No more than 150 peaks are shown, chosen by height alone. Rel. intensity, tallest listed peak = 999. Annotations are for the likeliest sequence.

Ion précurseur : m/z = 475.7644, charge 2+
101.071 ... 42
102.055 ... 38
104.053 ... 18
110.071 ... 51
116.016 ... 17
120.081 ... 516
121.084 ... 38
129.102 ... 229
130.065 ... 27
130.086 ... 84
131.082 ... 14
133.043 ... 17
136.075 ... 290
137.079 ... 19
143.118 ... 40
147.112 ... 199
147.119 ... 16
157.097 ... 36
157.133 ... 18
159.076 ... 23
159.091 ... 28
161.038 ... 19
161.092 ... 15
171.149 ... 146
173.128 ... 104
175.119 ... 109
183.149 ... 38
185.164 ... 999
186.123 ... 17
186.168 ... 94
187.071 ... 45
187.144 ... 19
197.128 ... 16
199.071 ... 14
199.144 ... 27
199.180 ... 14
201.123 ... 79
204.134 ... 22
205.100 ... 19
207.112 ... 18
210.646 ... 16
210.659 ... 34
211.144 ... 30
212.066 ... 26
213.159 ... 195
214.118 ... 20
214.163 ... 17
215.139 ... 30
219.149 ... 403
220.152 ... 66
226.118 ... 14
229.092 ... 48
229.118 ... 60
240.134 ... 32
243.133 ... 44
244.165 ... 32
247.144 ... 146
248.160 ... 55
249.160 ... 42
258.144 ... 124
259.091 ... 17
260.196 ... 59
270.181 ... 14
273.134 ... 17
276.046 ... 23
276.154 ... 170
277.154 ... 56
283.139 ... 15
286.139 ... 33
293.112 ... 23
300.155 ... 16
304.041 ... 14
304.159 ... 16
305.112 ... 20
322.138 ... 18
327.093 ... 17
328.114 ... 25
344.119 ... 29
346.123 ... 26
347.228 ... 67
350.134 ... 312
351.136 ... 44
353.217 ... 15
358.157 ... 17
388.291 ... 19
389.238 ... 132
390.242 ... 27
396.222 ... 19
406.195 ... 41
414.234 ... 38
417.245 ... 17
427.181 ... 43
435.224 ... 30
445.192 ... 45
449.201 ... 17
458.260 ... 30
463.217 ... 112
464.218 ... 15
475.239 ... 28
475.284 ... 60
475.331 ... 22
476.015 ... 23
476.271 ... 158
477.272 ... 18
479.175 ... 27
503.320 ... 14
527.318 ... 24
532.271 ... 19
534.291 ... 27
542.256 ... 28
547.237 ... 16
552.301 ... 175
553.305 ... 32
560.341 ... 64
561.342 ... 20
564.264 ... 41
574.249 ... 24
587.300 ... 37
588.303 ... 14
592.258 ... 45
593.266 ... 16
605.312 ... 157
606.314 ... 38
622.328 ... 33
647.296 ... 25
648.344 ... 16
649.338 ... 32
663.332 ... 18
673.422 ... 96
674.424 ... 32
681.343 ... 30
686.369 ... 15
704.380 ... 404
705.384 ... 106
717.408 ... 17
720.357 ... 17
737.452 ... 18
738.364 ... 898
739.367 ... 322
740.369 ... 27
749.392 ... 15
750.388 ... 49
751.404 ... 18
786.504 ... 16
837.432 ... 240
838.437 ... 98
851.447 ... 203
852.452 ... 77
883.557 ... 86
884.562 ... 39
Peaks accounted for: 147.112 y1 +K, 276.154 y2 +E, 389.238 y3 +L, 552.301 y4 +Y, 681.343 y5 +E, 738.364 y6 +G, 837.432 y7 +V, 213.159 b2 +LV, 270.181 b3 +G, 129.102 y1-H2O, 130.086 y1-NH3, 258.144 y2-H2O, 534.291 y4-H2O, 663.332 y5-H2O, 720.357 y6-H2O, 185.164 a2, 157.097 int(VG), 159.076 int(GE-CO), 187.071 int(GE), 215.139 int(LE-CO), 243.133 int(LE), 249.160 int(YL-CO), 277.154 int(YL), 286.139 int(VGE), 293.112 int(EY), 350.134 int(GEY), 406.195 int(EYL), 449.201 int(VGEY), 463.217 int(GEYL), 102.055 imm E, 136.075 imm Y, 137.079 imm Y M+1, 186.168 a2 M+1, 214.163 b2 M+1, 351.136 int(GEY) M+1, 390.242 y3 M+1, 464.218 int(GEYL) M+1, 553.305 y4 M+1, 739.367 y6 M+1, 740.369 y6 M+2, 838.437 y7 M+1
Rank 1: LVGEYLEK
Confidence: 99%
Modified residues: none
Bonds covered: 7 of 7
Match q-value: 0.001
Protein match: Lysine--tRNA ligase (LOC116286735, A0A6P8GY45)
Residues: 474-481
Stretches of unproven order: none
Likely interfering peptide: VVNNDPIIGDKLK [z=3] - 199.144 b2, 260.196 y2, 388.291 y3, 503.320 y4, 542.256 b5, 560.341 y5, 673.422 y6, 786.504 y7, 883.557 y8

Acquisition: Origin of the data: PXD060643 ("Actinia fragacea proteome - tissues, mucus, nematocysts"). Organism of origin: Actinia fragacea. The sample: material: nematocysts; extract: SDT buffer protein extract, trypsin digest. The sample was digested using trypsin. Measured on Q Exactive HF.